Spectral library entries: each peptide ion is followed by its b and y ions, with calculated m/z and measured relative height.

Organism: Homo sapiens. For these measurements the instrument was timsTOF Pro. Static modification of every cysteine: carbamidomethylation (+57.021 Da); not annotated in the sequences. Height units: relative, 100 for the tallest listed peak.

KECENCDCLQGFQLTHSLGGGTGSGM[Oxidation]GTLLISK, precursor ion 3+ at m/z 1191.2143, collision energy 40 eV
234.145 94 y2
347.229 100 y3
460.313 44 y4
547.218 11 b4
661.261 58 b5
669.250 45 b10^2+
731.466 98 y7
821.292 45 b6
844.935 56 y18^2+
895.459 87 y19^2+
936.319 60 b7
952.001 59 y20^2+
1010.919 90 b16^2+
1054.435 55 b17^2+
1110.977 52 b18^2+
1118.076 54 y23^2+
1139.488 44 b19^2+
1167.999 94 b20^2+
1275.544 51 b23^2+
1294.667 24 y14
1318.662 36 y26^2+
1337.492 11 b10
1394.513 71 b11
1513.212 24 y29^2+

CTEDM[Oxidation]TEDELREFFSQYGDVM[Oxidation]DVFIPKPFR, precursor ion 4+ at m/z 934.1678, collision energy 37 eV
262.086 62 b2
322.698 98 y5^2+
391.128 56 b3
419.240 58 y3
452.774 62 y7^2+
502.308 86 y8^2+
506.155 45 b4
547.335 24 y4
559.821 80 y9^2+
633.339 40 y10^2+
644.388 54 y5
653.191 43 b5
698.771 27 b11^2+
754.238 26 b6
757.472 42 y6
768.898 61 y13^2+
836.827 50 b13^2+
850.429 58 y14^2+
883.281 10 b7
904.540 41 y7
910.361 24 b14^2+
914.459 100 y15^2+
957.975 82 y16^2+
1003.609 49 y8
1031.509 61 y17^2+
1099.438 34 b17^2+
1118.636 38 y9
1185.462 54 b19^2+
1234.996 41 b20^2+
1265.671 73 y10
1366.028 81 b22^2+

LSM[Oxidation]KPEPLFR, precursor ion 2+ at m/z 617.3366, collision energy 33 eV
322.187 14 y2
348.159 11 b3
476.254 20 b4
532.324 56 y4
573.307 7 b5
661.367 23 y5
702.349 18 b6
758.420 100 y6
886.515 18 y7
912.486 6 b8
1033.550 3 y8
1120.582 12 y9

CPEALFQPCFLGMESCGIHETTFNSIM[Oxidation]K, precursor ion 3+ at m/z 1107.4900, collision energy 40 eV
294.148 86 y2
387.133 70 b3
458.170 44 b4
571.254 60 b5
697.343 22 y12^2+
718.323 65 b6
755.376 10 y6
846.381 38 b7
1086.514 42 y9
1103.465 70 b9
1109.502 72 y19^2+
1238.044 48 y21^2+
1302.073 54 y22^2+
1375.608 39 y23^2+
1414.103 100 b24^2+
1514.161 38 b26^2+

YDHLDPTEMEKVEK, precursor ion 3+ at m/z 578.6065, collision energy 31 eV
276.155 80 y2
416.156 100 b3
503.319 66 y4
529.241 77 b4
545.776 35 y9^2+
632.361 58 y5
644.267 86 b5
728.361 30 y12^2+
729.832 58 b12^2+
763.402 52 y6
842.368 47 b7
892.444 81 y7
971.411 28 b8
993.492 16 y8
1090.545 51 y9
1231.494 27 b10

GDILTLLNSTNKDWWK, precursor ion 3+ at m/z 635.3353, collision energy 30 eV
286.140 100 b3
613.356 68 b6
634.298 17 y4
646.325 98 y10^2+
702.867 60 y11^2+
753.391 75 y12^2+
809.933 82 y13^2+
977.484 82 y7
1178.559 55 y9

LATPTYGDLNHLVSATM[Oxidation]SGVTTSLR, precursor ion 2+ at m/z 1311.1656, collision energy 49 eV
476.283 100 y4
577.330 33 y5
733.420 62 y7
819.388 85 b8
1046.515 43 b10
1226.604 75 y12
1296.658 61 b12

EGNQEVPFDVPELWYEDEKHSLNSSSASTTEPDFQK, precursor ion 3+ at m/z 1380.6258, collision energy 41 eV
429.173 83 b4
634.320 100 y5
657.284 59 b6
864.410 34 y7
1343.599 58 y23^2+
1378.627 86 b23^2+
1384.623 46 y13
1464.662 57 y25^2+

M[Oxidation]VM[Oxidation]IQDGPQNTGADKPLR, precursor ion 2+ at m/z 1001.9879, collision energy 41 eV
247.111 56 b2
385.256 79 y3
394.146 79 b3
507.231 27 b4
513.351 52 y4
628.378 100 y5
635.289 57 b5
750.316 57 b6
756.436 20 y7
857.484 27 y8
971.527 21 y9
1146.492 10 b10
1196.638 44 y11
1253.660 29 y12
1496.745 21 y14

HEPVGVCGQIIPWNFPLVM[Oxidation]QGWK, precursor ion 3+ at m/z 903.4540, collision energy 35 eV
267.109 18 b2
310.164 45 b6^2+
364.162 8 b3
390.179 21 b7^2+
390.214 18 y3
418.690 22 b8^2+
463.230 22 b4
482.719 48 b9^2+
487.760 36 y8^2+
518.272 22 y4
520.251 8 b5
539.261 58 b10^2+
561.294 35 y9^2+
595.803 33 b11^2+
618.316 19 y10^2+
619.320 29 b6
644.329 26 b12^2+
665.308 15 y5
759.882 100 y12^2+
764.376 18 y6
779.350 21 b7
794.390 21 b14^2+
816.424 29 y13^2+
836.372 5 b8
867.925 35 b15^2+
877.460 10 y7
964.431 16 b9
972.993 22 b17^2+
974.513 26 y8
1022.527 19 b18^2+
1077.515 22 b10
1121.581 16 y9
1190.599 33 b11
1221.627 10 y21^2+
1235.624 17 y10
1281.625 19 b22^2+
1421.703 12 y11
1473.731 19 b13
1518.756 19 y12
1631.840 8 y13

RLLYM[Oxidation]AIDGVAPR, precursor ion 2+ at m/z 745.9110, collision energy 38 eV
272.172 31 y2
383.277 24 b3
442.277 36 y4
499.299 100 y5
546.340 22 b4
614.326 33 y6
727.410 45 y7
798.447 16 y8
992.523 26 b8
1148.613 29 b10
1219.650 36 b11
1221.630 23 y11

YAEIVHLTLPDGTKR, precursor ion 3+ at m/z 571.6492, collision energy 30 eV
235.108 38 b2
337.185 70 y6^2+
357.184 30 b6^2+
364.150 31 b3
404.262 31 y3
413.727 53 b7^2+
461.283 59 y4
477.234 42 b4
569.319 72 b10^2+
569.322 45 y10^2+
576.303 47 b5
576.310 35 y5
618.857 16 y11^2+
655.343 28 b12^2+
673.363 100 y6
675.399 27 y12^2+
713.362 39 b6
739.920 52 y13^2+
775.438 37 y14^2+
786.447 15 y7
887.495 21 y8
927.493 47 b8
1000.579 32 y9
1137.630 12 b10
1137.637 13 y10